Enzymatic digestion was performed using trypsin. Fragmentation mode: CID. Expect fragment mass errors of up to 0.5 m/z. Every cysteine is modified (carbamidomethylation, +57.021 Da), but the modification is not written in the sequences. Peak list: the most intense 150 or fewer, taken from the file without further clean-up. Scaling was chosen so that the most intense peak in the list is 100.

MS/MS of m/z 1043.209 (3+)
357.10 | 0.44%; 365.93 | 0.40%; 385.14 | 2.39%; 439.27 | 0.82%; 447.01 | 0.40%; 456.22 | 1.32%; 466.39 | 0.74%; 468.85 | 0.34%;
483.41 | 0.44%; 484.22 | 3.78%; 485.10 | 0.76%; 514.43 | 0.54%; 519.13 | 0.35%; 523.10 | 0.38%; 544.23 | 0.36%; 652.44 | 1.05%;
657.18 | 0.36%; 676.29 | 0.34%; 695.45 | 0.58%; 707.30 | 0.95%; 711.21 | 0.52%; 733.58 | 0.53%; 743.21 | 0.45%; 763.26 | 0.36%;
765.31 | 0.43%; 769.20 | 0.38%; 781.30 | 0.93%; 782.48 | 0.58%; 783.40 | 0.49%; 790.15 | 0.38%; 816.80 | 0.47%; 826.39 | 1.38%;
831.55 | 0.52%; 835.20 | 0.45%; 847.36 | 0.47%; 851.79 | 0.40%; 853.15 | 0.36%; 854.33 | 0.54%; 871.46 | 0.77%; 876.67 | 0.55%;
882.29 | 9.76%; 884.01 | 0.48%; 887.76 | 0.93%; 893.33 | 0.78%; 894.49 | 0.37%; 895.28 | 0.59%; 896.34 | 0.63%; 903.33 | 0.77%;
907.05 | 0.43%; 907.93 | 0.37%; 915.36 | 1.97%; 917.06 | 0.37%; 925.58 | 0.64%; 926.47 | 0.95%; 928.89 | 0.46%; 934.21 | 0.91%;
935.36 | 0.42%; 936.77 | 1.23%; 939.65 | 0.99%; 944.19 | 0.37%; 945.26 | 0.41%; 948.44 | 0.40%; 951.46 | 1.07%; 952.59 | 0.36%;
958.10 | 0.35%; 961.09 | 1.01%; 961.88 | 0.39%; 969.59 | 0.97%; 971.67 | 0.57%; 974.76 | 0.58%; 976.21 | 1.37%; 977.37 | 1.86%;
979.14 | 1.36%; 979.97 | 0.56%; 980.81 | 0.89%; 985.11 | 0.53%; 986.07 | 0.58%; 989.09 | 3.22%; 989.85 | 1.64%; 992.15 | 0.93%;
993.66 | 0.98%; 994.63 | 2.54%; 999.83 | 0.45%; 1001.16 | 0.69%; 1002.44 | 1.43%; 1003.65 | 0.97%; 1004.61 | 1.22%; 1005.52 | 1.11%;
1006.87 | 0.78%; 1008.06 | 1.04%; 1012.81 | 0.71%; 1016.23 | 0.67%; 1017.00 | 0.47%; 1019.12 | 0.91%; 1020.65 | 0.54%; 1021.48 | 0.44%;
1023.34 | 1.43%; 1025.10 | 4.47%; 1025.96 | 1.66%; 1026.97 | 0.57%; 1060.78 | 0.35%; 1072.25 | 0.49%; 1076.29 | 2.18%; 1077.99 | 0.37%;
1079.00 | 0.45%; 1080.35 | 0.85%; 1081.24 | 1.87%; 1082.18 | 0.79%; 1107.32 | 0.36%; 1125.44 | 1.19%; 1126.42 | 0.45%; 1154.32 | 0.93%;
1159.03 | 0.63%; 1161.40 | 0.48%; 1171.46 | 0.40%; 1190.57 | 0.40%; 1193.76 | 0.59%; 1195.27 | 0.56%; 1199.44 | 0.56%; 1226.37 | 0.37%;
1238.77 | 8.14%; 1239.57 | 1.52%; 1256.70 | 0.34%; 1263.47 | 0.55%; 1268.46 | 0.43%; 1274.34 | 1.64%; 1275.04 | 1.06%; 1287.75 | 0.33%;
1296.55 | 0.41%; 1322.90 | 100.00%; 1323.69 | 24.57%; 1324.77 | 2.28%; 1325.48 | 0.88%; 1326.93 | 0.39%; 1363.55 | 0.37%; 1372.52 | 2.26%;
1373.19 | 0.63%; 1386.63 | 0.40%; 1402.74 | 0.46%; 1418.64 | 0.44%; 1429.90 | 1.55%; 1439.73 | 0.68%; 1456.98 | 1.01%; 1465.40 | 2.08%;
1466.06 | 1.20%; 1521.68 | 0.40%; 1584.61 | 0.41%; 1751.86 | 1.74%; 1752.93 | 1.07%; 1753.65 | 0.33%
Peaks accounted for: {"1322.90": "y28++", "882.29": "y28+++", "1238.77": "y26++", "484.22": "b5", "385.14": "b4", "1372.52": "y29++", "1076.29": "y23++", "1465.40": "y31++", "485.10": "b5 isotope"}
Best hit: VVADVPAPEVAAAADPVVETTAEPAAGDAKPAK
Confidence: very likely, 90%
Close rivals: -
Modified residues: none; Chemical formula: C137H223N35O48; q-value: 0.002; Order not fixed by the main ion series: A3-D4, P6-A7, P8-V10, A11-K33